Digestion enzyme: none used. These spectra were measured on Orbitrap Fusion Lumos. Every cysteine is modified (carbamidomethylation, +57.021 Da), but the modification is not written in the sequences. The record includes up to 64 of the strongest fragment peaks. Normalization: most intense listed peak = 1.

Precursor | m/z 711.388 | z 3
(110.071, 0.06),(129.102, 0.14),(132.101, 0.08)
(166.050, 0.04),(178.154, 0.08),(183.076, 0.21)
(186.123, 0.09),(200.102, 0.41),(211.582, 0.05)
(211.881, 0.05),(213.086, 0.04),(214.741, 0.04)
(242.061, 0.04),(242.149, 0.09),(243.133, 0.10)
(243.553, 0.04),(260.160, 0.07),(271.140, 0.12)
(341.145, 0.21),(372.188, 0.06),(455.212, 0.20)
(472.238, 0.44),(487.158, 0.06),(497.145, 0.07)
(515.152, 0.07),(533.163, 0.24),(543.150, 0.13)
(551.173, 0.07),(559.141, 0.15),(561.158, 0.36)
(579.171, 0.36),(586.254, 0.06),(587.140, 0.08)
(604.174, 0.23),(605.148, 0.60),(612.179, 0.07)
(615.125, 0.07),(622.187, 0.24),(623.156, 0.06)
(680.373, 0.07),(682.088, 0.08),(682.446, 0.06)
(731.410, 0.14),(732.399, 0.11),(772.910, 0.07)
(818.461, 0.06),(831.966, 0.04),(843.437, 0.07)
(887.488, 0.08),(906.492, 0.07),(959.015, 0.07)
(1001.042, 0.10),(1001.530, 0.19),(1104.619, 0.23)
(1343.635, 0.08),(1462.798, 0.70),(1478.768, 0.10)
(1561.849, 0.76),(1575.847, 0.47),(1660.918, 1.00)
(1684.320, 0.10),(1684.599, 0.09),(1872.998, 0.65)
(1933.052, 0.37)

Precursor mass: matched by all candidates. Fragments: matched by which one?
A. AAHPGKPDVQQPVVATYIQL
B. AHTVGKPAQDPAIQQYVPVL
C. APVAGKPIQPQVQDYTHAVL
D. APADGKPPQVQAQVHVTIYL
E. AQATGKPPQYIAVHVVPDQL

It's E: AQATGKPPQYIAVHVVPDQL.

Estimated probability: 99%
Identified fragments:
| m/z | ion |
|---|---|
| 110.071 | imm(H) |
| 132.101 | y1 |
| 183.076 | b2-17 |
| 186.123 | internal GK |
| 200.102 | b2 |
| 213.086 | internal PD |
| 242.149 | y2-18 |
| 243.133 | y2-17 |
| 260.160 | y2 |
| 271.140 | b3 |
| 341.145 | internal PDQ |
| 372.188 | b4 |
| 455.212 | y4-17 |
| 472.238 | y4 |
| 772.910 | b15-17(2+) |
| 906.492 | y8 |
| 1001.042 | b19(2+) |
| 1561.849 | b15 |
| 1575.847 | y14 |
| 1660.918 | b16 |
| 1872.998 | b18 |
| 1933.052 | y18 |